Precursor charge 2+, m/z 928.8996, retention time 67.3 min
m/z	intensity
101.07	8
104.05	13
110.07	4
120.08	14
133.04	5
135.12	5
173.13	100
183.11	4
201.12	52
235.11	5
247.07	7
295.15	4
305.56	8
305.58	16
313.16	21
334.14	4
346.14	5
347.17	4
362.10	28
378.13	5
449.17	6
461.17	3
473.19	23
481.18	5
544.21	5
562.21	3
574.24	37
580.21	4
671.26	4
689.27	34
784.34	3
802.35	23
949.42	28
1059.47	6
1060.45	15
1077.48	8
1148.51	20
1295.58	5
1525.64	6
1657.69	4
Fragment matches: [(313.16, "y2"), (473.19, "y3"), (574.24, "y4"), (689.27, "y5"), (802.35, "y6"), (949.42, "y7"), (1077.48, "y8"), (1148.51, "y9"), (1295.58, "y10"), (1525.64, "y12"), (201.12, "b2"), (562.21, "b5"), (135.12, "y1-H2O"), (295.15, "y2-H2O"), (671.26, "y5-H2O"), (784.34, "y6-H2O"), (1059.47, "y8-H2O"), (1060.45, "y8-NH3"), (183.11, "b2-H2O"), (544.21, "b5-H2O"), (173.13, "a2"), (247.07, "internal MD"), (334.14, "internal DFA"), (346.14, "internal VMD"), (347.17, "internal FAQ"), (362.10, "internal MDD"), (378.13, "internal DDF"), (449.17, "internal DDFA"), (461.17, "internal VMDD"), (101.07, "immonium Q"), (104.05, "immonium M"), (120.08, "immonium F"), (133.04, "immonium C(cam)")]
Hits: {"TVMDDFAQFLDTC(cam)C(cam)K(+6)": "99%"}
Molecular formula: C72[13C]6H119N19O27S3
Intensity explained: 91%
Backbone bonds with an ion: 11 of 14
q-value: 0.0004
Organism: Mus musculus
Observed mass: 1855.785 Da
Order taken from the database: T1-V2, C14-K15

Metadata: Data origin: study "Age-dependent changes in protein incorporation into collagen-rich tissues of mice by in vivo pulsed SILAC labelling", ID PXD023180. Biological source: Mus musculus. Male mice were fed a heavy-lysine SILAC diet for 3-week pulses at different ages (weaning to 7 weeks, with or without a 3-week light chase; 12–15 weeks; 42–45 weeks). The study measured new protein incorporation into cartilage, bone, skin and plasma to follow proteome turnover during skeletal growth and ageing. Recorded for this sample: treatment: pulsed SILAC heavy lysine diet. Proteins were proteolysed with trypsin. The method of fragmentation was HCD.